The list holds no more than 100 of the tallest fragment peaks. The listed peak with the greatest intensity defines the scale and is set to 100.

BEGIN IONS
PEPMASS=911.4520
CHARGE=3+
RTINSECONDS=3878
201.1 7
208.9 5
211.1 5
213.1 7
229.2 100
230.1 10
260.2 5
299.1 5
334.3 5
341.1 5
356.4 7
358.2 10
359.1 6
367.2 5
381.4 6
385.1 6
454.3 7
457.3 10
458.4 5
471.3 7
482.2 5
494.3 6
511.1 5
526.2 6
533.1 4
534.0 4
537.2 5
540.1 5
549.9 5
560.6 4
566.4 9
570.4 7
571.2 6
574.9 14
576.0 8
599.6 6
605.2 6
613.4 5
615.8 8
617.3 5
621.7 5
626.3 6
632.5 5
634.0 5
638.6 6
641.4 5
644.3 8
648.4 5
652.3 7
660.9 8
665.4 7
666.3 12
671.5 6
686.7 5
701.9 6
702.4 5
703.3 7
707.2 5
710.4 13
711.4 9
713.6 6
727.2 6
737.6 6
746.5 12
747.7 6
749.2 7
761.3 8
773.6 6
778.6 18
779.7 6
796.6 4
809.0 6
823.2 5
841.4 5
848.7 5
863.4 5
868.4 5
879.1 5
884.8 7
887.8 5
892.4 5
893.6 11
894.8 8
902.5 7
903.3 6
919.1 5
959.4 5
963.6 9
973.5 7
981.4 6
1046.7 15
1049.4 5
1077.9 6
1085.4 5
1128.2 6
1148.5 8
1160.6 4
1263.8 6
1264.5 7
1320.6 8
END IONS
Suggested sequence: HAGDLGNINANADGVAETTIVDNQIPL (99%)
Modifications: none | Elemental formula: C115H186N34O43 | Monoisotopic mass: 2731.3413 Da | Cleavages seen: 9 of 26 | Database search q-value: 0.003 | Source protein: Superoxide dismutase [Cu-Zn] 2, chloroplastic (CSD2, O78310) | Taxon: Arabidopsis thaliana | Precursor neutral mass: 2731.334 Da | Specificity: one end was not made by the enzyme
Peak labels:
229.2 y2
778.6 b8
574.9 b12 2+
710.4 b15 2+
893.6 y8-H2O
963.6 b10
566.4 y5-H2O
1320.6 b14
1148.5 b12
665.4 b7
494.3 b5
779.7 b8 M+1
892.4 b9

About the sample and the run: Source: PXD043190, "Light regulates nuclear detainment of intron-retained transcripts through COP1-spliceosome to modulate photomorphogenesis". The sample was sourced from Arabidopsis thaliana. Experimental condition: genotype: DCS4 overexpression (Flag tag); treatment: immunoprecipitation bait DCS4 (Flag tag). Digestion: trypsin. Mass spectrometer: Orbitrap Fusion. Fragmentation method: HCD. Low-resolution MS/MS; allow 0.5 m/z on fragment masses.